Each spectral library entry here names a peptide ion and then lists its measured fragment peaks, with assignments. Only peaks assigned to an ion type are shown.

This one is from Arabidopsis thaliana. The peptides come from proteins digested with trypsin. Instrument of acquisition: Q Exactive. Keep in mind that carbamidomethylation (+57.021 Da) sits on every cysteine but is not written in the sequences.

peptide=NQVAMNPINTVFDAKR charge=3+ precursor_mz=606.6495
143.118: 229 internal-VA-CO | 171.113: 155 internal-VA | 175.119: 193 y1 | 226.082: 316 b2-NH3 | 243.108: 761 b2 | 246.089: 121 internal-MN | 317.127: 95 internal-AMN | 325.187: 120 internal-NPI | 342.177: 281 b3 | 374.251: 202 y3
580.825: 443 y10 2+ | 636.346: 401 y5 | 637.842: 149 y11 2+ | 658.298: 237 b6 | 703.373: 107 y12 2+ | 735.415: 137 y6 | 836.462: 271 y7 | 950.504: 999 y8 | 1063.590: 104 y9 | 1143.618: 107 y10-NH3
1160.639: 410 y10
Estimated confidence: 99%

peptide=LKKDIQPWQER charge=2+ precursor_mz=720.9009
175.119: 413 y1 | 242.187: 296 b2 | 600.307: 628 y9 2+ | 664.357: 406 y10 2+ | 715.351: 999 y5 | 843.402: 390 y6 | 956.484: 542 y7 | 1071.508: 659 y8 | 1199.596: 669 y9
Estimated confidence: 99%